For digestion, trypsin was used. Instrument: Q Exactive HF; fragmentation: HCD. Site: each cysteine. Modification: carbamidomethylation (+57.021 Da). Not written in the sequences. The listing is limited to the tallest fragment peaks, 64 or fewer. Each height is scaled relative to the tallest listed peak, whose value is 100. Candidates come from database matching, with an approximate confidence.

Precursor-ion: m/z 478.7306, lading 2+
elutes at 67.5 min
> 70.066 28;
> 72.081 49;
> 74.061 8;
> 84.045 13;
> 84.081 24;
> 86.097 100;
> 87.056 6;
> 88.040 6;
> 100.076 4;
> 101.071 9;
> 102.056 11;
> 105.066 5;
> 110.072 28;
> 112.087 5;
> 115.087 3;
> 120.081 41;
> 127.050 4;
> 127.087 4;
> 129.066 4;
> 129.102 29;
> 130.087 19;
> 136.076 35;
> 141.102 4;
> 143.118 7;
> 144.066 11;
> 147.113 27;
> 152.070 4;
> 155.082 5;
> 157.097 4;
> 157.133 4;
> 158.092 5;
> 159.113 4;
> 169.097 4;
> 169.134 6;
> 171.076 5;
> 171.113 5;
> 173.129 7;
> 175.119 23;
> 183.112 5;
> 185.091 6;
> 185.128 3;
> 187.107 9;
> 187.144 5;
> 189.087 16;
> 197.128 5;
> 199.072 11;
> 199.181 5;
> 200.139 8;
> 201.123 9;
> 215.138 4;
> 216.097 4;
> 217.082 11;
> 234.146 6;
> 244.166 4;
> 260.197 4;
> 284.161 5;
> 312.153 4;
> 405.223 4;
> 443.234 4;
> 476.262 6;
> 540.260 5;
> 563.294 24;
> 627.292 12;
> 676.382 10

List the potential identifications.
DTLSAFM[Oxidation]R
Est. probability: 98%

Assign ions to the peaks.
86.097 is immonium L/I; 120.081 is immonium F; 563.294 is y5-CH4SO; 175.119 is y1; 189.087 is a2; 627.292 is y5; 217.082 is b2; 199.072 is b2-H2O; 676.382 is y6-CH4SO; 74.061 is immonium T; 88.040 is a1; 476.262 is y4-CH4SO; 540.260 is y4; 112.087 is immonium R-NH3; 158.092 is y1-NH3; 312.153 is b3-H2O; 405.223 is y3-CH4SO

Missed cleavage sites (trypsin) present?
No missed cleavages.

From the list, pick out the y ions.
y1, y4 and y5.